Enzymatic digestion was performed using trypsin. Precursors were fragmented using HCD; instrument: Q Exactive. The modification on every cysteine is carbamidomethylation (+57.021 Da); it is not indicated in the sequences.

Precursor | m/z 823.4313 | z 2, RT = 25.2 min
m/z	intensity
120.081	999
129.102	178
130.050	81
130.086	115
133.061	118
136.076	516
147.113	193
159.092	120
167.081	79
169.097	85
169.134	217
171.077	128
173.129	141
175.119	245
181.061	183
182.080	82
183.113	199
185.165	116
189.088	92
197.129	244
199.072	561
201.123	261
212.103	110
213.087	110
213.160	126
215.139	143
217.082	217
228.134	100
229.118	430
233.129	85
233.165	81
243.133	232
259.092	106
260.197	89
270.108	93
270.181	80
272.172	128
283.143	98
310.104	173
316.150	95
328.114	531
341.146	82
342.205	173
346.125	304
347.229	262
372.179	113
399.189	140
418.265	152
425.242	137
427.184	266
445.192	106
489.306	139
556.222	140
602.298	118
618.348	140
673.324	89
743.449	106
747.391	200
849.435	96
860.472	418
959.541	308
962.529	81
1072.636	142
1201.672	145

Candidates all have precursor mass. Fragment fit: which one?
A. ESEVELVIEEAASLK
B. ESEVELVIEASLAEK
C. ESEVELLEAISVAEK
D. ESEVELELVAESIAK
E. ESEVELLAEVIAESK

ESEVELVIEEAASLK (A).

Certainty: 99%
Labelled peaks: 129.102 y1-H2O; 130.086 y1-NH3; 147.113 y1; 189.088 a2; 199.072 b2-H2O; 217.082 b2; 260.197 y2; 316.150 SEV internal; 328.114 b3-H2O; 342.205 VEL internal; 346.125 b3; 347.229 y3; 372.179 IEE internal; 418.265 y4; 427.184 b4-H2O; 445.192 b4; 489.306 y5; 556.222 b5-H2O; 618.348 y6; 747.391 y7; 860.472 y8; 959.541 y9; 1072.636 y10; 1201.672 y11